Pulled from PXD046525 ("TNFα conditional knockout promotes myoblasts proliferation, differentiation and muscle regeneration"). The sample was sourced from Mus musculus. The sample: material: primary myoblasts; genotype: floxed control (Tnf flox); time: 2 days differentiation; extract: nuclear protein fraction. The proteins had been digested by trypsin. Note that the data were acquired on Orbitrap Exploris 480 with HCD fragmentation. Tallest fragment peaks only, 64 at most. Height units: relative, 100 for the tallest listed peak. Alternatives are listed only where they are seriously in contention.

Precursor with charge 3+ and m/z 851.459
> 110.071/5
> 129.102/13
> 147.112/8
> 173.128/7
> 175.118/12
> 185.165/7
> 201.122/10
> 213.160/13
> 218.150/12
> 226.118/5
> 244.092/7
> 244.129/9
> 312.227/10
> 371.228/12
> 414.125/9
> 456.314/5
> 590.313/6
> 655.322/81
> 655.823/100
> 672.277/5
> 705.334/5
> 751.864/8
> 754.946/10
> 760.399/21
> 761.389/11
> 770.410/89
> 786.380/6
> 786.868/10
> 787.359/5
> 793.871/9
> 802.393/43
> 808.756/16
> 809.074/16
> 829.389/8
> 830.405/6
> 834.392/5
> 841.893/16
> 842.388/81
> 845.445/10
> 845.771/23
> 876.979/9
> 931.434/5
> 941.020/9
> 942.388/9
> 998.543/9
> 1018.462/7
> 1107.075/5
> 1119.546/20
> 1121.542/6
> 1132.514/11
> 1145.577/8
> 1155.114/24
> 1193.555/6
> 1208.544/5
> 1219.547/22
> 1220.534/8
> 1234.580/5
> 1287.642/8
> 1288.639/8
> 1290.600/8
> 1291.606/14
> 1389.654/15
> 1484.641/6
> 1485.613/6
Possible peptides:
* KDPSEDKEDIEGNLLRPTGVALR (probable, 90%)
Modifications: none | Theoretical neutral mass: 2551.3242 Da | Matched intensity: 22% | Backbone bonds with an ion: 6 of 22 | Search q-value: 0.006 | Source protein: Dysferlin (Dysf, Q9ESD7) | Taxon: Mus musculus | Observed mass: 2551.355 Da | Stretches of unproven order: K1-D2, P3-E5, E8-D9, I10-L22
Identified fragments: y1+ 175.118; y14++ 754.946; y16++ 876.979; y17++ 941.020; y18++ 998.543; y21++ 1155.114; y21+++ 770.410; b2+ 244.129; b6+ 672.277; b2-H2O+ 226.118; precursor-H2O+++ 845.445; precursor-NH3+++ 845.771